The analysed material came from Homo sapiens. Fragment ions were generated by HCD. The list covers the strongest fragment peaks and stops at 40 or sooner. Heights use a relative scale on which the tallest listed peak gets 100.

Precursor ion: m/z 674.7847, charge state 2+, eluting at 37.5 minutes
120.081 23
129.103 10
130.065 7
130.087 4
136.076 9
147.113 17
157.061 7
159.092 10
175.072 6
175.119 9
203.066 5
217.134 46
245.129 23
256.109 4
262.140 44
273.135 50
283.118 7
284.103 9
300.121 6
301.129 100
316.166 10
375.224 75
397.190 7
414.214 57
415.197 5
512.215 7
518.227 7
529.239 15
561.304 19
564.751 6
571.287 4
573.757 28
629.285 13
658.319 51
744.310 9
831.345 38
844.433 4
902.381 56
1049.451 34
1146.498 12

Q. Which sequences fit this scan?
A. SDPFASDC(+57.02)FFR
Probability: 0.99

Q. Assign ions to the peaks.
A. 175.119 -> y1 | 629.285 -> y4 | 744.310 -> y5 | 831.345 -> y6 | 902.381 -> y7 | 1049.451 -> y8 | 1146.498 -> y9 | 573.757 -> y9(2+) | 203.066 -> b2 | 300.121 -> b3 | 518.227 -> b5 | 564.751 -> y9-H2O(2+) | 175.072 -> a2 | 316.166 -> internal PFA | 120.081 -> imm. F

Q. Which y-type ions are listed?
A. y1, y4, y5, y6, y7, y8 and y9.

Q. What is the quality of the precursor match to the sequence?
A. A theoretical m/z of 674.7850 puts the error at -0.4 ppm.